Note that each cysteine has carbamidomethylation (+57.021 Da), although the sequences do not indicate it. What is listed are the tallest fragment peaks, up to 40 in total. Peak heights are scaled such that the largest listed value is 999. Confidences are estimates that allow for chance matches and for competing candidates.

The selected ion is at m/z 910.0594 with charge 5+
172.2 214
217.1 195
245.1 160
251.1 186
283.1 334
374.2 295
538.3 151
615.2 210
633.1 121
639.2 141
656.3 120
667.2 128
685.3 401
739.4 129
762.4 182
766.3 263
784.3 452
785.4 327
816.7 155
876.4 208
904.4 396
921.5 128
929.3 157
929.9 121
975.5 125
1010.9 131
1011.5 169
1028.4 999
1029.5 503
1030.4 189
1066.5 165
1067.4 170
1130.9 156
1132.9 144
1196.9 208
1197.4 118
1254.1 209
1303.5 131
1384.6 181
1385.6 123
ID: LHTDAFVPGQPFELQFLVLENEYQVFVNS(+27.99)KPICQFAHR
Match confidence: speculative
Could also be: LHTDAFVPGQPFELQFLVLENEYQVFVNSK(+27.99)PICQFAHR, speculative
The doubt is over which residue is modified.
Interpreted peaks for the leading candidate: 251.1 b2, 538.3 b5, 656.3 b12²⁺, 667.2 b6-H2O, 685.3 b6, 766.3 b7-H2O, 784.3 b7, 929.9 y15²⁺, 1011.5 y8-NH3 or y16²⁺, 1028.4 y8, 1029.5 y8 isotope, 1066.5 b10, 1197.4 y19²⁺, 1254.1 y20²⁺ or b22-H2O²⁺, 1303.5 y21²⁺

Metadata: Proteins were cut into peptides with trypsin. Fragmented using HCD. The fragment scans are low resolution (about ±0.5 m/z).